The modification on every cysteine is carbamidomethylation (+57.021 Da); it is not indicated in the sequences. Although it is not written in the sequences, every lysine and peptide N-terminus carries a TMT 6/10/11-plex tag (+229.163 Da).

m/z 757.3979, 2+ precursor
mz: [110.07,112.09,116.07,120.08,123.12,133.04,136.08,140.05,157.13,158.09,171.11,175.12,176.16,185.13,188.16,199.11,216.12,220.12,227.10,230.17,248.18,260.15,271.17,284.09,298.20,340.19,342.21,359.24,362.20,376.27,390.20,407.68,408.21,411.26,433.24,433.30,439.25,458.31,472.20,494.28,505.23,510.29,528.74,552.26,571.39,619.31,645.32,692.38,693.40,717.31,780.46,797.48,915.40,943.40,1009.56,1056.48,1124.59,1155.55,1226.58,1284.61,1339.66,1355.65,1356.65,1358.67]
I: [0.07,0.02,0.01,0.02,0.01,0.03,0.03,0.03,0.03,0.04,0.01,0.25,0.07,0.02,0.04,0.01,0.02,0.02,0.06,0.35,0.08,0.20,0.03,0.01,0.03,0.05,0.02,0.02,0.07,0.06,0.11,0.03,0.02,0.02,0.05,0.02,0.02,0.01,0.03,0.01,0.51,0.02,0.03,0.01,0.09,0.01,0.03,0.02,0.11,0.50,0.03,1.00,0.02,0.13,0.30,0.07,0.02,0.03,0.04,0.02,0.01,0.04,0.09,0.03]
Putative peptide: CDPDPELVAIR (confidence 0.99)
Modifications: only the fixed ones | Formula: C62[13C]4H109N16[15N]O21S | Monoisotopic mass: 1512.7809 Da | Precursor mass error: +0.2 ppm | Cleavages seen: 8 of 10 | Protein: Uncharacterized protein (NEMVEDRAFT_v1g246737, A7SQB5) | Organism: Nematostella vectensis | Order taken from the database: P3-D4, P5-E6
Peak labels: {"112.09": "R-NH3 immonium", "133.04": "C(cam) immonium", "157.13": "AI-CO internal", "158.09": "y1-NH3", "171.11": "VA internal", "175.12": "y1", "185.13": "AI internal", "199.11": "PE-CO internal", "227.10": "PE internal", "230.17": "intact tag", "271.17": "y2-NH3", "340.19": "PEL internal", "342.21": "y3-NH3", "359.24": "y3", "362.20": "a1", "390.20": "b1", "439.25": "PELV internal", "458.31": "y4", "505.23": "b2", "510.29": "PELVA internal", "552.26": "PDPEL internal", "571.39": "y5", "717.31": "b4", "780.46": "y7-NH3", "797.48": "y7", "915.40": "a6", "943.40": "b6", "1009.56": "y9", "1056.48": "b7", "1124.59": "y10", "1155.55": "b8", "1226.58": "b9", "1339.66": "b10"}

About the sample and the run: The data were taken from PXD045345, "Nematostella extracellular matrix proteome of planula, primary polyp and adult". Sample from Nematostella vectensis. Sample conditions: material: decellularized mesoglea (extracellular matrix). The digest was prepared with trypsin. The spectra were recorded on Q Exactive.